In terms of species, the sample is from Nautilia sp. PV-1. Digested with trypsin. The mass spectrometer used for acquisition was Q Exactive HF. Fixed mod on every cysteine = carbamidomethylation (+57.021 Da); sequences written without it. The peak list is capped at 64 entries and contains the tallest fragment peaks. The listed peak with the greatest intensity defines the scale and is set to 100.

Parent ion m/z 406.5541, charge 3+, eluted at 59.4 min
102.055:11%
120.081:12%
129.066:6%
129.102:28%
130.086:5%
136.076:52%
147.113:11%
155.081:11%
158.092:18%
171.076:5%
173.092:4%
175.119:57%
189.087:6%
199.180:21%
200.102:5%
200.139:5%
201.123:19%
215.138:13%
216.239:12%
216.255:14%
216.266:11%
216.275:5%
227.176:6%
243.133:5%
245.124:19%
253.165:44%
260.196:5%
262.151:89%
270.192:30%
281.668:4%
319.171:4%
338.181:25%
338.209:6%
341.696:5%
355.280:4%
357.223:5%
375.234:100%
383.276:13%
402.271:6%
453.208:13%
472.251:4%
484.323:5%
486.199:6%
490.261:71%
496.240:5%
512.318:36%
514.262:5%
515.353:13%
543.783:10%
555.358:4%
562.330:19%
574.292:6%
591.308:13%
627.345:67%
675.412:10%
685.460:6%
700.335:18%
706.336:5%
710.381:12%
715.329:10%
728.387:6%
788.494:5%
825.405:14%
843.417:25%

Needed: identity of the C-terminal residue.
That is arginine (R).

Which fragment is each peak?
- y1 +R, 175.119
- y2 +S, 262.151
- y3 +L, 375.234
- y4 +D, 490.261
- y5 +T, 591.308
- y6 +D, 706.336
- b2 +LR, 270.192
- b3 +I, 383.276
- b4 +E, 512.318
- b5 +D, 627.345
- b6 +T, 728.387
- b7 +D, 843.417
- y1-NH3, 158.092
- y2-NH3, 245.124
- y3-H2O, 357.223
- y4-H2O, 472.251
- y9-H2O 2+, 543.783
- b2-NH3, 253.165
- b6-H2O, 710.381
- b7-H2O, 825.405
- a3, 355.280
- a4, 484.323
- internal LS, 201.123
- internal IE-CO, 215.138
- internal IE, 243.133
- internal RIED, 514.262
- imm E, 102.055

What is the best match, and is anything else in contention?
LRIEDTDLSR
Certainty: confident, 99%

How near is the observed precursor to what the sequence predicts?
Calculated m/z: 406.5543; error: -0.6 ppm.

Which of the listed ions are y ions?
y1, y2, y3, y4, y5 and y6.